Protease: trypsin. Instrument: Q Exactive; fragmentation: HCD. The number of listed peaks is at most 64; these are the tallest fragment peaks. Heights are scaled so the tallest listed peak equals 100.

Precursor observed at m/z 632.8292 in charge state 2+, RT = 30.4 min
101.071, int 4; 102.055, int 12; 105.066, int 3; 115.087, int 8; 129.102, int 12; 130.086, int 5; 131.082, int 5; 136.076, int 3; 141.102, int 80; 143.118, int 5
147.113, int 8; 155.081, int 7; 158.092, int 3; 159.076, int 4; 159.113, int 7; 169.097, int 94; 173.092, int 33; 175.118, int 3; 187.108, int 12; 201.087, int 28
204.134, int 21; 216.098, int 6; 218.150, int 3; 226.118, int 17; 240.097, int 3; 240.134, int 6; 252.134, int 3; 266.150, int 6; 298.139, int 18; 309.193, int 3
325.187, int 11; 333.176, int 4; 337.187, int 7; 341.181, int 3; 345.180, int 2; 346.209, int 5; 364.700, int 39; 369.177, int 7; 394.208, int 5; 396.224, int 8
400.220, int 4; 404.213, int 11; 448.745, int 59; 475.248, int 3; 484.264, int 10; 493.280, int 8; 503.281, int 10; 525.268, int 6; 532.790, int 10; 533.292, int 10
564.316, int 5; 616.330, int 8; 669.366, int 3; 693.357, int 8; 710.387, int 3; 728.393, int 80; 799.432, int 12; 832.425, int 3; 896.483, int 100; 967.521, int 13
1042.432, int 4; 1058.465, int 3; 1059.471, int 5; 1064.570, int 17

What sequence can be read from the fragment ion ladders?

The neutral mass calculated from the precursor m/z 632.8292 and charge 2+ is 1263.644 Da.

y ions, from the C-terminus, starting at water plus a proton (19.018):
y1 147.113: +128.095 = K
y2 204.134: +57.021 = G
y3 333.176: +129.042 = E
y4 404.213: +71.037 = A
y5 503.281: +99.068 = V
y7 728.393: +225.112 = possibly P + Q
y8 799.432: +71.039 = A
y9 896.483: +97.051 = P
y10 967.521: +71.038 = A
y11 1064.570: +97.049 = P
MH+ exceeds the last y ion by 200.08, corresponding to possibly A + E

Reading the b ions from the N-terminus, with a proton (1.007) as the start:
b2 201.087: +200.080 = possibly A + E
b3 298.139: +97.052 = P
b4 369.177: +71.038 = A

So far the sequence reads (200.080 Da)PAPA(225.112 Da)VAEGK, with masses in place of the unread parts.

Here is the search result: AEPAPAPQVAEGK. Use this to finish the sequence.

AE weighs 200.080, for the gap of 200.080.
PQ weighs 225.111, for the gap of 225.112.
Its calculated mass is 1263.646 Da, and the precursor gives 1263.644.

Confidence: high
Peak annotations: 896.483 [y9], 169.097 [int PA], 728.393 [y7], 141.102 [int PA-CO], 448.745 [y9++], 364.700 [y7++], 173.092 [a2], 201.087 [b2], 204.134 [y2], 298.139 [b3], 226.118 [int PQ], 1064.570 [y11], 967.521 [y10], 187.108 [y2-NH3], 129.102 [y1-H2O], 102.055 [immonium E], 799.432 [y8], 325.187 [int PQV], 404.213 [y4], 533.292 [y11++ isotope], 532.790 [y11++], 484.264 [y10++], 503.281 [y5], 147.113 [y1], 493.280 [int PAPQV], 396.224 [int APQV], 369.177 [b4], 337.187 [int PAPA], 525.268 [int PQVAE], 266.150 [int PAP], 240.134 [int APA], 564.316 [int PAPQVA], 130.086 [y1-NH3], 394.208 [int PAPQ], 101.071 [immonium Q], 400.220 [y8++], 333.176 [y3], 341.181 [a4], 710.387 [y7-H2O]